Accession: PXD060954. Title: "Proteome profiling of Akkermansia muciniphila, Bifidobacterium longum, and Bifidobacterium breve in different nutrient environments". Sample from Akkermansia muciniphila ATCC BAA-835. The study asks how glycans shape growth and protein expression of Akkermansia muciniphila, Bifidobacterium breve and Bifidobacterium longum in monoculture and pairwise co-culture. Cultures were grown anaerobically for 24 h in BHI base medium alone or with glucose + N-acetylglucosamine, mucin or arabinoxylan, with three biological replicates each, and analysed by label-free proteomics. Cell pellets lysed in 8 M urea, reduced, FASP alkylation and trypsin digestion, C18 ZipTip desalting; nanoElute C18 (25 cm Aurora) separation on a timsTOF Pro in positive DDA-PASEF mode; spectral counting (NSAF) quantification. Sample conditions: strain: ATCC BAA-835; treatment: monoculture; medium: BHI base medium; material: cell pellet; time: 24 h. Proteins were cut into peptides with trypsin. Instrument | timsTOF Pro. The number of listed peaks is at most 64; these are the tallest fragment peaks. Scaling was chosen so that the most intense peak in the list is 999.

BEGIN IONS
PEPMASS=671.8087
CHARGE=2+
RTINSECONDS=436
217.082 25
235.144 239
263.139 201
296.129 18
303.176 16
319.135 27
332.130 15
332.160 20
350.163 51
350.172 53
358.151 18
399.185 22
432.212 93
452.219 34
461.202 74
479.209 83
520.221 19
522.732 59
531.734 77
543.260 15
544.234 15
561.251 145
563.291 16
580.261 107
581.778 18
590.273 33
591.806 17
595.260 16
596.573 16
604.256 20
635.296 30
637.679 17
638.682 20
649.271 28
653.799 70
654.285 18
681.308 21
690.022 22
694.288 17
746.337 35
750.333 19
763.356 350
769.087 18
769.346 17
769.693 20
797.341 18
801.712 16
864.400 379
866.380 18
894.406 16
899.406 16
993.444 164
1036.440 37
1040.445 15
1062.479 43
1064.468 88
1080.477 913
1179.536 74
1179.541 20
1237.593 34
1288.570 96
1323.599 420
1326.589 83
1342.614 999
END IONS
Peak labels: 303.176 y2 +QR, 432.212 y3 +E, 763.356 y6 +TTE, 864.400 y7 +T, 993.444 y8 +E, 1080.477 y9 +S, 1179.541 y10 +V, 590.273 y10²⁺, 263.139 b2 +YV, 350.172 b3 +S, 479.209 b4 +E, 580.261 b5 +T, 681.308 b6 +T, 1040.445 b9 +TEE, 544.234 y4-NH3, 746.337 y6-NH3, 1062.479 y9-H2O, 531.734 y9-H2O²⁺, 332.160 b3-H2O, 461.202 b4-H2O, 235.144 a2, 1342.614 precursor, 217.082 SE internal
Proposed peptide: YVSETTTEEQR
P(correct): 0.99
Modifications: none | Chemical formula: C55H87N15O24 | Precursor mass error: -1.5 ppm | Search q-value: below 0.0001 | Source protein: Single-stranded-DNA-specific exonuclease RecJ (Amuc_0051, B2ULA8) | Position in protein: 454-464 | Organism: Akkermansia muciniphila | Neutral mass: 1341.603 Da | Stretches of unproven order: T7-E8, Q10-R11